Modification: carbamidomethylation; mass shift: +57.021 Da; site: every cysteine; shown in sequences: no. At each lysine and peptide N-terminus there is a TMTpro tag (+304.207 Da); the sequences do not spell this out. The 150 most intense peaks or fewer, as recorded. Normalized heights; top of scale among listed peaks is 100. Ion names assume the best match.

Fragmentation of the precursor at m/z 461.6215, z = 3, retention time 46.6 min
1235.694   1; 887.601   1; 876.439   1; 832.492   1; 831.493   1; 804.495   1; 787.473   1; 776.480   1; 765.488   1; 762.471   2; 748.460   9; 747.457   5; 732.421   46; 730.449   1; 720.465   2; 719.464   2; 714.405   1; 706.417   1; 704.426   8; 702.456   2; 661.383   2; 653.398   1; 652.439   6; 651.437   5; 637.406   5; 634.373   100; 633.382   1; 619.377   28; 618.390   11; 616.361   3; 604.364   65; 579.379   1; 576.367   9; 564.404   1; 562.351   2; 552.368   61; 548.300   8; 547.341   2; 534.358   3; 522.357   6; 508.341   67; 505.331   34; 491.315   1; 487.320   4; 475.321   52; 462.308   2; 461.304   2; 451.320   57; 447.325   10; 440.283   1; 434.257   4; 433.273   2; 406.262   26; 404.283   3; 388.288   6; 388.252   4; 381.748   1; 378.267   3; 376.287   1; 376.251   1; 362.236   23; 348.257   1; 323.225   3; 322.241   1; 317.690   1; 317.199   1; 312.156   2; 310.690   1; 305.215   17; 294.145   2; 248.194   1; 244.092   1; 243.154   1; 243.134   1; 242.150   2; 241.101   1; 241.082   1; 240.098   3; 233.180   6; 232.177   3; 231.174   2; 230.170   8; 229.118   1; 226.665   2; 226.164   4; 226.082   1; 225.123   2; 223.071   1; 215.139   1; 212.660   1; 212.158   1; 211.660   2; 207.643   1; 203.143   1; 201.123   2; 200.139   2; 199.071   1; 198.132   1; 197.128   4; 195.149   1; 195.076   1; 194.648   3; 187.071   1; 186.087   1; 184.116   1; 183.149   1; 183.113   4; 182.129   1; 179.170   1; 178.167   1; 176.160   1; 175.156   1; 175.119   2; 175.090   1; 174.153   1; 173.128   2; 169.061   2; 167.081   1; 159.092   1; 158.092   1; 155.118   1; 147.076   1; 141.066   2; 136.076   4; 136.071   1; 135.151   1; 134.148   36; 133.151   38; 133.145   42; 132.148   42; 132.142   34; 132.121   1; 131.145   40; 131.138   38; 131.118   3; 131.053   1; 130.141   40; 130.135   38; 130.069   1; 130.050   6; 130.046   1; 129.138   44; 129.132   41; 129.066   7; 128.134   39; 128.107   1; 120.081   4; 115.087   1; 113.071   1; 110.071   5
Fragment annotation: 451.320 [y1], 226.164 [y1++], 552.368 [y2], 651.437 [y3], 362.236 [b1], 475.321 [b2], 604.364 [b3], 732.421 [b4], 831.493 [b5], 534.358 [y2-H2O], 762.471 [y4-NH3], 714.405 [b4-H2O], 447.325 [a2], 576.367 [a3], 704.426 [a4], 173.128 [int. VT-CO], 183.113 [int. VT-H2O], 201.123 [int. VT], 215.139 [int. LE-CO], 225.123 [int. LE-H2O], 243.134 [int. LE], 305.215 [intact tag], 128.134 [reporter ion], 129.132 [reporter ion], 129.138 [reporter ion], 130.135 [reporter ion], 130.141 [reporter ion], 131.138 [reporter ion], 131.145 [reporter ion], 132.142 [reporter ion], 132.148 [reporter ion], 133.145 [reporter ion], 133.151 [reporter ion], 134.148 [reporter ion], 135.151 [reporter ion], 184.116 [int. VT-H2O 13C], 226.665 [y1++ 13C]
Peptide: GLEQVTK (confidence 0.90) or TVELQGK (confidence 0.10)
More than one peptide fits the precursor and some of the fragments.
Chemical formula: C49[13C]14H109N11[15N]4O18 | Calculated mass: 1381.8426 Da | Error: +0.0 ppm | Explained intensity: 64% | Cleavages seen: 6 of 6 | Observed mass: 1381.843 Da

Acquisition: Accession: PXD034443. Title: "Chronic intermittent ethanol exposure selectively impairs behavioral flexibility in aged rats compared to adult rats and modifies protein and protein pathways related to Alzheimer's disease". The sample material stems from Rattus norvegicus. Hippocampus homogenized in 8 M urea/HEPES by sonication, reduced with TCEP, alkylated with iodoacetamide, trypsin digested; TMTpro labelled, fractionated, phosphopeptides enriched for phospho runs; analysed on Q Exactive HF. The proteins underwent trypsin digestion. Run on Q Exactive HF.